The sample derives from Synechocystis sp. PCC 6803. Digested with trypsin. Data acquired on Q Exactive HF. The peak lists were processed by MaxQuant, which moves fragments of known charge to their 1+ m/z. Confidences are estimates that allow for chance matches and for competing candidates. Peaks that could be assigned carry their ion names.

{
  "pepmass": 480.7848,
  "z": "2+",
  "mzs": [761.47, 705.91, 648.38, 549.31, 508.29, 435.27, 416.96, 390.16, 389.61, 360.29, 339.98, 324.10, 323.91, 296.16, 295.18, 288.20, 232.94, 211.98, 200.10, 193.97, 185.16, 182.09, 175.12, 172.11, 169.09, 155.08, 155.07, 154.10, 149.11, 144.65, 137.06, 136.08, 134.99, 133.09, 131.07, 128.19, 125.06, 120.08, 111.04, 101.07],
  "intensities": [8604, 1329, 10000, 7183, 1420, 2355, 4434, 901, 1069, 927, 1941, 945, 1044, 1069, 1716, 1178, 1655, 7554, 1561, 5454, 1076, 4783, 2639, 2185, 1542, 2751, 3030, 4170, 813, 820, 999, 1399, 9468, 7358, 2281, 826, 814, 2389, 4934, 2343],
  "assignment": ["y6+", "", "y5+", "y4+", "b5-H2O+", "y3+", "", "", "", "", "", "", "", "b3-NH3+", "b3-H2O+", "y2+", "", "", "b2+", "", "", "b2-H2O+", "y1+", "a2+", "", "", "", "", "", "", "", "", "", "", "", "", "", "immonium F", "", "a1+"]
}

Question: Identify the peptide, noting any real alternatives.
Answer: QAIVNFIR
How sure: 99%

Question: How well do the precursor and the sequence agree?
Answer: Computed m/z 480.7849, giving -0.2 ppm error.

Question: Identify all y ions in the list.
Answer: y1, y2, y3, y4, y5 and y6.

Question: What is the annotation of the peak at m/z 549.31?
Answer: m/z 549.31 is labelled y4+, which refers to the last 4 residues (NFIR), charge 1+.